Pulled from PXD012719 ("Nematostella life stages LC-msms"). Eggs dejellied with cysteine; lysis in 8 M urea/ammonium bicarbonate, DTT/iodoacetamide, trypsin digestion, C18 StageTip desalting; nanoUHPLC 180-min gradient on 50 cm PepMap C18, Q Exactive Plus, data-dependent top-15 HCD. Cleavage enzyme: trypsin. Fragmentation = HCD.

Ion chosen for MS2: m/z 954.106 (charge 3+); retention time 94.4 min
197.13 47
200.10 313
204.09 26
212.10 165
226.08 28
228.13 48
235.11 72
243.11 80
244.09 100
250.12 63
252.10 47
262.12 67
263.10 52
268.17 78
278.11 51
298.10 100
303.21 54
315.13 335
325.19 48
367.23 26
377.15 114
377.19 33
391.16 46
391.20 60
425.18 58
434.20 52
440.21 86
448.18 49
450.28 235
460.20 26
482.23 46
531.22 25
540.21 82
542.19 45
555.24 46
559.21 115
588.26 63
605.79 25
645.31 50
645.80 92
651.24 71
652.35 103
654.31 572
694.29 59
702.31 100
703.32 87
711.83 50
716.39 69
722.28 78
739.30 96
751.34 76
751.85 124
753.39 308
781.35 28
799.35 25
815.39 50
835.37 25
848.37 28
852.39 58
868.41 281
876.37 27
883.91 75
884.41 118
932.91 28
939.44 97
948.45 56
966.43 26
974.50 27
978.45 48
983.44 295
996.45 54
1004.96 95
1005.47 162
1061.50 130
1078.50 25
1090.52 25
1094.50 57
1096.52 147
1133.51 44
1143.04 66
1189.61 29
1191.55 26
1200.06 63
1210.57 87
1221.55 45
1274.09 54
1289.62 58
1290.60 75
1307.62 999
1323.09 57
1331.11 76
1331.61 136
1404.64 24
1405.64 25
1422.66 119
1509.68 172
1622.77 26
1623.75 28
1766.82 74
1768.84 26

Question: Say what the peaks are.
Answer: 303.21 y2 +KR; 450.28 y3 +F; 652.35 y5 +SD; 753.39 y6 +T; 868.41 y7 +D; 983.44 y8 +D; 1096.52 y9 +L; 1210.57 y10 +N; 605.79 y10 2+; 1307.62 y11 +P; 654.31 y11 2+; 1422.66 y12 +D; 711.83 y12 2+; 1509.68 y13 +S; 1622.77 y14 +L; 1766.82 y16 +GS; 883.91 y16 2+; 1004.96 y18 2+ +NQ; 1061.50 y19 2+ +L; 1143.04 y20 2+ +Y; 1200.06 y21 2+ +N; 1331.11 y23 2+ +DF; 200.10 b2 +AQ; 315.13 b3 +D; 739.30 b6 +FNY; 852.39 b7 +L; 966.43 b8 +N; 1094.50 b9 +Q; 1289.62 y11-H2O; 1290.60 y11-NH3; 645.31 y11-H2O 2+; 645.80 y11-NH3 2+; 1404.64 y12-H2O; 703.32 y12-NH3 2+; 996.45 y18-NH3 2+; 1191.55 y21-NH3 2+; 298.10 b3-NH3; 559.21 b5-NH3; 722.28 b6-NH3; 835.37 b7-NH3; 1133.51 b10-H2O; 212.10 int(PN); 228.13 int(LN); 235.11 int(DF-CO); 243.11 int(NQ); 244.09 int(QD); 250.12 int(NY-CO); 262.12 int(FN); 263.10 int(DF); 278.11 int(NY); 325.19 int(PNL); 377.15 int(DFN); 391.20 int(NYL); 425.18 int(FNY); 440.21 int(DPNL); 540.21 int(DFNY); 555.24 int(PNLDD); 884.41 y16 2+ isotope; 1005.47 y18 2+ isotope; 1331.61 y23 2+ isotope; 1405.64 y12-H2O isotope

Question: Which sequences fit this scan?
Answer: AQDFNYLNQGSLSDPNLDDTSDFKR
Confidence in the match: 0.99
Lower-ranked matches: none found

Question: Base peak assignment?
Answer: Peak at m/z 1307.62, assigned y11: the last 11 residues (PNLDDTSDFKR), charge 1+.

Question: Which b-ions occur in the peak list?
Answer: b2, b3, b6, b7, b8 and b9.